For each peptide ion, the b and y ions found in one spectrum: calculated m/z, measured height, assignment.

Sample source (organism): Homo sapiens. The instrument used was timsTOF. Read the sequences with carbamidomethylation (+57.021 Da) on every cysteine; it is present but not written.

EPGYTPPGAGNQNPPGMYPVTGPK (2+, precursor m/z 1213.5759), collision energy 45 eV
548.235=38.1 "b5"
870.399=100.0 "b9"
1046.534=45.2 "y10"
1143.587=71.4 "y11"
1169.522=64.3 "b12"

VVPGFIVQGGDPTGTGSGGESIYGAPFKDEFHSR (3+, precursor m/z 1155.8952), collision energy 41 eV
262.151=76.1 "y2"
500.287=73.1 "b5"
613.371=40.3 "b6"
712.439=52.2 "b7"
790.348=57.5 "y6"
840.498=51.5 "b8"
1069.568=26.9 "b11"
1162.564=35.8 "y9"
1285.083=20.2 "y25++"
1313.594=32.8 "y26++"
1377.623=100.0 "y27++"
1427.157=67.9 "y28++"
1634.271=64.2 "y32++"

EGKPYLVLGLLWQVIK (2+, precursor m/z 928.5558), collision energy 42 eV
315.166=78.5 "b3"
359.265=55.1 "y3"
412.219=28.0 "b4"
487.324=100.0 "y4"
575.282=12.6 "b5"
673.403=21.0 "y5"
688.366=23.4 "b6"
786.487=10.7 "y6"
787.435=31.3 "b7"
899.571=40.6 "y7"
900.519=64.5 "b8"
956.593=37.4 "y8"
1069.677=22.0 "y9"
1070.625=32.3 "b10"
1168.745=23.4 "y10"
1444.893=22.4 "y12"
1541.945=27.1 "y13"

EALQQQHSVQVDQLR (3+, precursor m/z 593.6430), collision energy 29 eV
288.203=50.7 "y2"
416.262=25.1 "y3"
461.723=48.0 "b8++"
511.257=53.4 "b9++"
531.289=52.0 "y4"
541.291=61.0 "y9++"
570.288=30.1 "b5"
605.320=40.4 "y10++"
630.357=86.5 "y5"
669.350=88.3 "y11++"
733.379=47.1 "y12++"
758.416=100.0 "y6"
789.921=65.9 "y13++"
825.440=30.5 "y14++"
857.484=15.2 "y7"
922.438=34.5 "b8"
944.516=20.2 "y8"
1021.506=23.3 "b9"
1081.575=36.8 "y9"
1209.633=19.7 "y10"
1337.692=17.5 "y11"

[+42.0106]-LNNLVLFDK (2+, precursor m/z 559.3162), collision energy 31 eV
262.140=36.0 "y2"
270.145=58.3 "b2"
384.188=33.6 "b3"
409.208=33.6 "y3"
497.272=36.5 "b4"
522.292=100.0 "y4"
596.340=40.7 "b5"
621.361=66.8 "y5"
709.424=24.6 "b6"
734.445=29.4 "y6"
848.488=27.5 "y7"
962.531=16.6 "y8"

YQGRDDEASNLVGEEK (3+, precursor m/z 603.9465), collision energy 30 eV
276.155=16.5 "y2"
292.129=20.3 "b2"
337.690=12.1 "y6++"
368.156=34.0 "b6++"
405.198=26.7 "y3"
432.678=27.9 "b7++"
438.227=19.0 "y8++"
462.219=100.0 "y4"
468.196=61.6 "b8++"
505.252=11.1 "b4"
538.267=10.2 "y10++"
561.288=82.9 "y5"
568.734=40.9 "b10++"
625.276=32.4 "b11++"
674.372=14.6 "y6"
731.344=26.7 "y13++"
735.306=42.5 "b6"
759.855=31.7 "y14++"
767.842=14.3 "b14++"
788.415=20.3 "y7"
823.884=70.2 "y15++"
864.348=33.0 "b7"
875.447=14.9 "y8"
935.385=22.2 "b8"
946.484=21.3 "y9"
1022.417=14.6 "b9"
1075.527=27.3 "y10"
1136.460=13.6 "b10"
1249.544=32.4 "b11"

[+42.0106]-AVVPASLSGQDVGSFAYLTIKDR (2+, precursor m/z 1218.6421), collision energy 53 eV
632.373=78.6 "y5"
680.398=79.8 "b7"
767.430=64.3 "b8"
908.520=28.6 "y7"
1369.747=100.0 "y12"
1484.774=44.0 "y13"

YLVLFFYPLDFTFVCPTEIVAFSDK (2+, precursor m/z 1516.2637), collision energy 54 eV
349.172=71.2 "y3"
376.223=63.6 "b3"
489.307=65.1 "b4"
567.277=32.6 "y5"
636.376=62.9 "b5"
666.346=28.8 "y6"
779.430=47.0 "y7"
783.444=100.0 "b6"
946.507=38.6 "b7"
1106.573=19.7 "y10"
1156.644=33.3 "b9"
1266.604=30.3 "y11"
1271.671=39.4 "b10"
1418.740=35.6 "b11"
1519.787=55.3 "b12"

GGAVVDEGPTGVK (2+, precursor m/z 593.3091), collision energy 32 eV
285.156=9.0 "b4"
303.203=7.2 "y3"
384.224=17.1 "b5"
404.250=4.8 "y4"
499.251=8.3 "b6"
501.303=13.6 "y5"
558.325=78.2 "y6"
628.294=11.3 "b7"
687.367=21.8 "y7"
802.394=100.0 "y8"
901.463=74.7 "y9"
1000.531=8.5 "y10"
1039.505=6.7 "b12"